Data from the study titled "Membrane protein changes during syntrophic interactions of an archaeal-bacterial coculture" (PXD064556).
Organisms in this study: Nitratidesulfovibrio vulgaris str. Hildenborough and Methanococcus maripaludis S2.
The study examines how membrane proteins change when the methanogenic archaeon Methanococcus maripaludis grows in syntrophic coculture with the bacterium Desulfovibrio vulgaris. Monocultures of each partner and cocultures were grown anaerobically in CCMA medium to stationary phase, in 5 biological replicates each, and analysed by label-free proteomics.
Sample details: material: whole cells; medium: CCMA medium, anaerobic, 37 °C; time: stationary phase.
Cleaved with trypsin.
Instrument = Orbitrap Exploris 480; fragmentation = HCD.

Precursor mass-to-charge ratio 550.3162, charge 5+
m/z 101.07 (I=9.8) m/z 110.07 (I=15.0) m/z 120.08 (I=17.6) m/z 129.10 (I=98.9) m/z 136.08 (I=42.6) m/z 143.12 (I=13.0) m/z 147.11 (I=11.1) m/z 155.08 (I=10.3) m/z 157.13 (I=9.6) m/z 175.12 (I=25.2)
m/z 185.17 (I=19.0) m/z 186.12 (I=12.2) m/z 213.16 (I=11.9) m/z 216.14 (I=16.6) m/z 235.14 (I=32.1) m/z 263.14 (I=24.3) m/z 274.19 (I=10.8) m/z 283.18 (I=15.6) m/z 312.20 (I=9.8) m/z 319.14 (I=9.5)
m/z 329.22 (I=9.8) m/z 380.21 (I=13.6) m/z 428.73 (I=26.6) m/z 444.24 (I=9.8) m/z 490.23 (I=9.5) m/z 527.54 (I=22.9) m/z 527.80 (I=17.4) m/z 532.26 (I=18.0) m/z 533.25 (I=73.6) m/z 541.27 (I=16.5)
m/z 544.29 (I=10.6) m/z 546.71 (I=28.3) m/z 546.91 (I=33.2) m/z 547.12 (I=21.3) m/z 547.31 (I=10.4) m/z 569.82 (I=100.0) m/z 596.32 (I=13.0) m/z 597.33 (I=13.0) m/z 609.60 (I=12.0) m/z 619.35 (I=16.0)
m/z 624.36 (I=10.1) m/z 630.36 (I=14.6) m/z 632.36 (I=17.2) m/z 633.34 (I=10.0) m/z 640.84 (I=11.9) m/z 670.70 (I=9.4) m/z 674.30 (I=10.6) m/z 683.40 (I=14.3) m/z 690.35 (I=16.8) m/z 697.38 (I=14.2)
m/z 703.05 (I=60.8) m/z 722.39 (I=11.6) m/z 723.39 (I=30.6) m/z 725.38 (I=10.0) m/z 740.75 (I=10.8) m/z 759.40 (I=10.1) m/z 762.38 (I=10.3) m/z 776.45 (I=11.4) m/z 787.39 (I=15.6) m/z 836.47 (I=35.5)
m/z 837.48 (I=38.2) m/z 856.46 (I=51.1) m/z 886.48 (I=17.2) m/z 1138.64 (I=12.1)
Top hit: QAISKLPDTELSVKVPGKPEGEVVAR, good
Monoisotopic mass: 2746.5229 Da
Matched intensity: 40%
Backbone bonds with an ion: 12 of 25
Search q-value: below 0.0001
From protein: Ech hydrogenase, subunit EchE, putative (DVU_0430, Q72EY8)
Residues: 269-294
Neutral mass: 2746.545 Da
Assigned peaks: {"101.07": "a1", "175.12": "y1", "283.18": "internal-PGK", "312.20": "b6-H2O²⁺", "329.22": "internal-ISK", "380.21": "y11³⁺", "428.73": "y8²⁺", "546.71": "precursor-H2O⁵⁺", "546.91": "precursor-NH3⁵⁺", "547.12": "precursor-NH3⁵⁺+i", "547.31": "precursor-NH3⁵⁺+2i", "569.82": "y11²⁺", "619.35": "y12²⁺", "630.36": "y6", "632.36": "y18³⁺", "633.34": "b12-H2O²⁺", "670.70": "y19³⁺", "683.40": "y13²⁺", "703.05": "y20³⁺", "740.75": "y21³⁺", "759.40": "y7", "776.45": "y15²⁺", "856.46": "y8", "1138.64": "y11"}